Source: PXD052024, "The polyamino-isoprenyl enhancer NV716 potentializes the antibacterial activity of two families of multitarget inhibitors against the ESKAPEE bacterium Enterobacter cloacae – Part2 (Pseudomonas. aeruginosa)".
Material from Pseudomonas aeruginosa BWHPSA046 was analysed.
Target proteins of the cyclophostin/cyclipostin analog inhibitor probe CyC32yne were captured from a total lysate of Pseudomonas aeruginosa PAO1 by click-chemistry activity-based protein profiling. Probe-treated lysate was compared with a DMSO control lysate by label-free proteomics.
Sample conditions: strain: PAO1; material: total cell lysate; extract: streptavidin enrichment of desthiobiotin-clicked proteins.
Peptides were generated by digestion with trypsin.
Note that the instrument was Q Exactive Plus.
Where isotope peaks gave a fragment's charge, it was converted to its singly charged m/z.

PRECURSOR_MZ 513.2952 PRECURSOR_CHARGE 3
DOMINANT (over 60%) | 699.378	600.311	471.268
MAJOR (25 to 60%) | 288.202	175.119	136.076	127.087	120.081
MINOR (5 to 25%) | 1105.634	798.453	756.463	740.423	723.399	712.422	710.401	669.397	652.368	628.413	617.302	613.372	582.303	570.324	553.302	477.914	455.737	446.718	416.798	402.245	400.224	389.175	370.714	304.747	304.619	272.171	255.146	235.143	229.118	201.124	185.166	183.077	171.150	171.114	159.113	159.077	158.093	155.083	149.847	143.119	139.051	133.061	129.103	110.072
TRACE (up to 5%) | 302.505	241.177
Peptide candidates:
#1 [Carbamyl]-KLGVEVAVVEAQPR [65%]
#2 K[Carbamyl]LGVEVAVVEAQPR [15%]
The fragments leave the site open.
Ions assigned (best match):
mz,ion
143.119,internal-LG-CO
158.093,y1-NH3
171.114,internal-LG
175.119,y1
201.124,internal-VE-CO
229.118,internal-VE
255.146,y2-NH3
272.171,y2
370.714,b7(2+)
400.224,y3
471.268,y4
553.302,b5-NH3
570.324,b5
582.303,y5-H2O
600.311,y5
652.368,b6-NH3
669.397,b6
699.378,y6
723.399,b7-NH3
740.423,b7
798.453,y7